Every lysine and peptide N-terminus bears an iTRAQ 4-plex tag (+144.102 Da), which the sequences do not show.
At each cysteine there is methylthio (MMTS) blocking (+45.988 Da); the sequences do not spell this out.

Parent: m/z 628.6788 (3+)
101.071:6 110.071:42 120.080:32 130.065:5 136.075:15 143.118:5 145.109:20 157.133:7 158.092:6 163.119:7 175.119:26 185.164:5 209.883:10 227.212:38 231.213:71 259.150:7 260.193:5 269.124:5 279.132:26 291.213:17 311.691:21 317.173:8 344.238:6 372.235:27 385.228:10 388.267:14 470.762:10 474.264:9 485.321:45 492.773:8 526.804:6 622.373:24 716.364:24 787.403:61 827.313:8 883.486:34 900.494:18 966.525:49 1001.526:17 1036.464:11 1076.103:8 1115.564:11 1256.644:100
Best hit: NIIHFNTLANQAVER (99%)
Mods: only the fixed ones
Elemental formula: C80[13C]3H134N25[15N]O24
Calculated mass: 1883.0135 Da
Precursor mass error: +0.6 ppm
Matched intensity: 57%
Cleavages seen: 11 of 14
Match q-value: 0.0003
Precursor neutral mass: 1883.015 Da
Stretches of unproven order: N10-Q11, A12-E14
Fragment annotation:
- 175.119: y1
- 474.264: y4
- 716.364: y6
- 787.403: y7
- 900.494: y8
- 1001.526: y9
- 1115.564: y10
- 259.150: b1
- 372.235: b2
- 485.321: b3
- 622.373: b4
- 311.691: b4²⁺
- 385.228: b5²⁺
- 883.486: b6
- 492.773: b7²⁺
- 158.092: y1-NH3
- 966.525: b7-H2O
- 344.238: a2
- 101.071: imm Q
- 110.071: imm H
- 120.080: imm F
- 145.109: cleaved tag

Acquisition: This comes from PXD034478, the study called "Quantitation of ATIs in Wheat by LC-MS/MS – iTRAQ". The study covers Triticum aestivum and Triticum turgidum subsp. durum. Cleavage enzyme: trypsin. The instrument in this experiment was Q Exactive HF.